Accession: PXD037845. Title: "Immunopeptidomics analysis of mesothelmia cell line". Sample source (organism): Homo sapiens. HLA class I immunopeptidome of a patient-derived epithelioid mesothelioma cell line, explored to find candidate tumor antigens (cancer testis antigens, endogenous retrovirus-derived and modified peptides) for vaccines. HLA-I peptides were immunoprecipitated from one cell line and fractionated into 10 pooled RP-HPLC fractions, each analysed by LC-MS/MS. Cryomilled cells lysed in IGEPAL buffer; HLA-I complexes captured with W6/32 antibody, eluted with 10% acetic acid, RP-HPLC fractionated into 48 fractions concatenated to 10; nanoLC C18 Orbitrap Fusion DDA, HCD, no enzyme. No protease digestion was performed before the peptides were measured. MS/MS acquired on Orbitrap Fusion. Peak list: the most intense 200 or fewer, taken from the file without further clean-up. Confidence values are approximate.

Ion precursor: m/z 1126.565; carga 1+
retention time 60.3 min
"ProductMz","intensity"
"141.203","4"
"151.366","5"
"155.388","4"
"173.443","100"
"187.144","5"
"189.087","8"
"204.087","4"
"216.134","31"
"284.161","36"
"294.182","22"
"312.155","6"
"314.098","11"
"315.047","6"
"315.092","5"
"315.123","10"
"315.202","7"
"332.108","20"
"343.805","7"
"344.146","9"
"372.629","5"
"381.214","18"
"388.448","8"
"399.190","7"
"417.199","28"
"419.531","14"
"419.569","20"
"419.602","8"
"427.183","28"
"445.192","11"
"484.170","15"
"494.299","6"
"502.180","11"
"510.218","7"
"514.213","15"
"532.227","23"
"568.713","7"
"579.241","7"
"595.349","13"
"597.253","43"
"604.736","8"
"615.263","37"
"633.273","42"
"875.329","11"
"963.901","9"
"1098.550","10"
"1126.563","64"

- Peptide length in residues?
  It contains 10 residues.

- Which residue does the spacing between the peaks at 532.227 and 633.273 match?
  Spacing 101.046 -> threonine (T), residue mass 101.048.

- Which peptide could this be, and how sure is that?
  STIDDTISKF, 99%

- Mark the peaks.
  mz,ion
294.182,y(2)
381.214,y(3)
494.299,y(4)
595.349,y(5)
189.087,b(2)
417.199,b(4)
532.227,b(5)
633.273,b(6)
514.213,b(5)-18
615.263,b(6)-18
1126.563,prec
314.098,int(DDT-18)
332.108,int(DDT)
344.146,int(IDD)
445.192,int(TIDD)